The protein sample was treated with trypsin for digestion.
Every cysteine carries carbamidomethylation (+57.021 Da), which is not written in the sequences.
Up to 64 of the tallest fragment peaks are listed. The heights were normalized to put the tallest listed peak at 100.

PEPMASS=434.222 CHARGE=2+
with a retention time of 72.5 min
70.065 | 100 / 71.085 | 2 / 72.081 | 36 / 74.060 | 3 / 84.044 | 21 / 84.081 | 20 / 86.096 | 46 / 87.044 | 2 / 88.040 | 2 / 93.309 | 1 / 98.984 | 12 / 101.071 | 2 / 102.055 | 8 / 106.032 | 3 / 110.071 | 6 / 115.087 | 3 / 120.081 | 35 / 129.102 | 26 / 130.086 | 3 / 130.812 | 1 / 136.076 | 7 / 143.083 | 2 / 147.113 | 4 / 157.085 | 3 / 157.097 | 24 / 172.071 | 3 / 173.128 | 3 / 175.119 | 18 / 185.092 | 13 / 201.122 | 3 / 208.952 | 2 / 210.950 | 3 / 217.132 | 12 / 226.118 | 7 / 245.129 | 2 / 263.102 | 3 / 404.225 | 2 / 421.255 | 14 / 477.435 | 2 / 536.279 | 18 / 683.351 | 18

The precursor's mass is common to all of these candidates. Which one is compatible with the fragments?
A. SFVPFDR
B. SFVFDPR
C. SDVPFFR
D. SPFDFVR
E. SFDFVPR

It is D, SPFDFVR.

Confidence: 0.95
Fragment matches: imm(P) at 70.065, imm(V) at 72.081, imm(D) at 88.040, imm(F) at 120.081, a2 at 157.097, y1 at 175.119, b2 at 185.092, int. PF-CO at 217.132, int. PF at 245.129, int. FD at 263.102, y3-NH3 at 404.225, y3 at 421.255, y4 at 536.279, y5 at 683.351